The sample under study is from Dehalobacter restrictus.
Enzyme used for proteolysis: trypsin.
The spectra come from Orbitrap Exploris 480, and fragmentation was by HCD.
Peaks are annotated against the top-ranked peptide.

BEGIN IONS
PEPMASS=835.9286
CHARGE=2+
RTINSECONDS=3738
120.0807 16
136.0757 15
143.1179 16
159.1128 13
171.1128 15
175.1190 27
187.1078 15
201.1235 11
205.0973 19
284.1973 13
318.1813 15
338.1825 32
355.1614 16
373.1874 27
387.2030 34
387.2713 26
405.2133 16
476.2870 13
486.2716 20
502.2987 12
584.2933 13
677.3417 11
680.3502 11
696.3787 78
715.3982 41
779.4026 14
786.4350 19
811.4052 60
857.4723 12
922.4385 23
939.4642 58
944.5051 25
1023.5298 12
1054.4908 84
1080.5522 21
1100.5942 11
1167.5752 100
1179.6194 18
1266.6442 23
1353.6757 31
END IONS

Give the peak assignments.
y1 = 175.1190, y3 = 387.2713, y4 = 502.2987, y6 = 696.3787, y7 = 811.4052, y8 = 939.4642, y9 = 1054.4908, y10 = 1167.5752, y10^2 = 584.2933, y11 = 1266.6442, y12 = 1353.6757, y12^2 = 677.3417, b2 = 205.0973, b3 = 318.1813, b4 = 405.2133, y8-NH3 = 922.4385, b4-H2O = 387.2030, b5-H2O = 486.2716, int. GI-CO = 143.1179, int. SV-CO = 159.1128, int. GI = 171.1128, int. SV = 187.1078, int. IS = 201.1235, imm F = 120.0807

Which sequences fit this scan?
FGISVLDQN[Deamidated]GHDLVR
Confidence in the match: near certain

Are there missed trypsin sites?
There are none.